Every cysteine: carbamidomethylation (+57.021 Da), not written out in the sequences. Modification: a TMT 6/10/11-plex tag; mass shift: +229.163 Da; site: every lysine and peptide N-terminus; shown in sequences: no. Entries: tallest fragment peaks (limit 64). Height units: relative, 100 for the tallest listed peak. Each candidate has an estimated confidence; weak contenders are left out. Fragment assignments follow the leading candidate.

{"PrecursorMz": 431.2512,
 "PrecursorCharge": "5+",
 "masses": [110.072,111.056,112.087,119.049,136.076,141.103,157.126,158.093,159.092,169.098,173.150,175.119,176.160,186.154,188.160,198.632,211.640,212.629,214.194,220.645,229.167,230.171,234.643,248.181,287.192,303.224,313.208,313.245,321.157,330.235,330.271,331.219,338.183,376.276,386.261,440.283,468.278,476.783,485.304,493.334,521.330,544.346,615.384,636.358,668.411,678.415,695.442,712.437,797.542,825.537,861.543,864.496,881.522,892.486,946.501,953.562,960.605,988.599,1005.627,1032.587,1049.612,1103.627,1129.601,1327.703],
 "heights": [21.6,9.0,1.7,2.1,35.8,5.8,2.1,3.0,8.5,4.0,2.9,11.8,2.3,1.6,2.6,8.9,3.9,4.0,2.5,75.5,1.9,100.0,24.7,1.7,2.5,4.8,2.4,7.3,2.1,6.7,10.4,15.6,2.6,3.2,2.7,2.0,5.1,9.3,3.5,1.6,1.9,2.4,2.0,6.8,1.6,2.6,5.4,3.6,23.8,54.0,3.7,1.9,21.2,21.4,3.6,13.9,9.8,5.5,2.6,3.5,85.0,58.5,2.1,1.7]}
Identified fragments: 110.072 -> imm. H, 112.087 -> imm. R-17, 136.076 -> imm. Y, 141.103 -> int PA-28, 158.093 -> y1-17, 159.092 -> imm. W, 169.098 -> int PA, 175.119 -> y1, 230.171 -> tag ion, 234.643 -> b2^2, 303.224 -> a1, 321.157 -> y2-17, 331.219 -> b1, 338.183 -> y2, 440.283 -> a2, 468.278 -> b2, 476.783 -> y5^2, 493.334 -> int KY-28, 521.330 -> int KY, 544.346 -> int WK, 615.384 -> int AWK, 636.358 -> b7^2, 678.415 -> y3-17, 695.442 -> y3, 712.437 -> int PAWK, 797.542 -> a3, 825.537 -> b3, 864.496 -> y4-17, 881.522 -> y4, 960.605 -> a4, 988.599 -> b4, 1032.587 -> y6-17, 1049.612 -> y6, 1103.627 -> b5, 1327.703 -> y8
Potential peptides:
* THKYDPAWKYR [secure]
PTMs: only the fixed ones; Formula: C93[13C]12H157N22[15N]3O23; Mass error: -0.1 ppm; Intensity explained: 72%; Backbone bonds with an ion: 10 of 10; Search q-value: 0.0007; Protein match: Gastricsin (PGC, P20142)

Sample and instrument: Material from Homo sapiens was analysed. Experimental condition: strain: iPSC line with NKX2-1 GFP and SFTPC tdTomato reporters; material: iPSC-derived alveolar epithelial type 2 cells; genotype: doxycycline-inducible KRAS G12D in AAVS1; extract: whole proteome; tmt mix: doxycycline vs vehicle. Proteins were cut into peptides with trypsin. MS used: Q Exactive HF-X. Fragment peaks have been charge-reduced to 1+ wherever their charge could be determined.